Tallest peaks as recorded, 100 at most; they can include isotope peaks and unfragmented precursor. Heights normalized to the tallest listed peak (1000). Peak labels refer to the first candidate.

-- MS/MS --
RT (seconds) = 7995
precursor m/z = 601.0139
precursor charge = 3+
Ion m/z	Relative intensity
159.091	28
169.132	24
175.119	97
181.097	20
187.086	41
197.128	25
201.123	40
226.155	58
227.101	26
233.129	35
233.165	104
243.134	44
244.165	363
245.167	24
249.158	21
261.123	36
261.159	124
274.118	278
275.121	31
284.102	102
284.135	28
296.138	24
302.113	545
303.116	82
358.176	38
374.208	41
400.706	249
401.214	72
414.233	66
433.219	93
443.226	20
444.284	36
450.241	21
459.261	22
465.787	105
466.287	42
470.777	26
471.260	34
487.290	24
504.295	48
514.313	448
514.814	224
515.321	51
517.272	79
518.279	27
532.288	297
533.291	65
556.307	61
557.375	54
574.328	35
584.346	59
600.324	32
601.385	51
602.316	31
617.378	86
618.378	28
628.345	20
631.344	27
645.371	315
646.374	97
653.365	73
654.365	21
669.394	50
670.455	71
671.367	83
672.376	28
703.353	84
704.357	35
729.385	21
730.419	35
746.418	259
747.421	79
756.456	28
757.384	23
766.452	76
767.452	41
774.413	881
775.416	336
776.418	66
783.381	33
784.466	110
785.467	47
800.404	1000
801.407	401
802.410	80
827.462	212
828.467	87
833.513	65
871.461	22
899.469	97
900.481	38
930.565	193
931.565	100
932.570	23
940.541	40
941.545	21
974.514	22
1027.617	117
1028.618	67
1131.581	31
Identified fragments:
- b6, 774.413
- y9++, 514.313
- y2, 244.165
- b6 isotope, 775.416
- b5, 645.371
- b4, 532.288
- a6, 746.418
- y9++ isotope, 514.814
- y8, 930.565
- y9, 1027.617
- y8++, 465.787
- y8 isotope, 931.565
- b5 isotope, 646.374
- b3, 433.219
- a5, 617.378
- a6 isotope, 747.421
- y6, 670.455
- y9 isotope, 1028.618
- b6 2nd isotope, 776.418
- y7, 833.513
- b4 isotope, 533.291
- int(PPYLL), 584.346
- y2-H2O, 226.155
- a4, 504.295
- y8++ isotope, 466.287
- int(PYL), 374.208
- int(PPY), 358.176
- y4, 444.284
- int(PPYL), 471.260
- b9, 1131.581
- a5 isotope, 618.378
- y2 isotope, 245.167
- int(PYLL), 487.290
- y8 2nd isotope, 932.570
- b6-NH3, 757.384
- b7, 871.461
- b5-NH3, 628.345
Sequence: RFEVLEPPYLLSIPK 0.99
Modified residues: none
Error: +0.7 ppm
Backbone bonds with an ion: 9 of 14
Protein match: DNA-directed RNA polymerase subunit beta (rpoB, O67762)
Residues: 14-28
Precursor neutral mass: 1800.020 Da
Order not fixed by the main ion series: R1-E3, S12-I13, P14-K15

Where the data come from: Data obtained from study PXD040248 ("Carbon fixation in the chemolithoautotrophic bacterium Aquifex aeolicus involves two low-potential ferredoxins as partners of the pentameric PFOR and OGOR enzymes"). Taxonomy: Aquifex aeolicus. Experimental condition: strain: VF5; material: cells; medium: SME mineral medium with thiosulfate under H2/CO2; time: late exponential phase; extract: total protein extract (5% SDS), S-Trap digestion. Proteins were digested with trypsin. Spectra were recorded on Q Exactive using HCD fragmentation.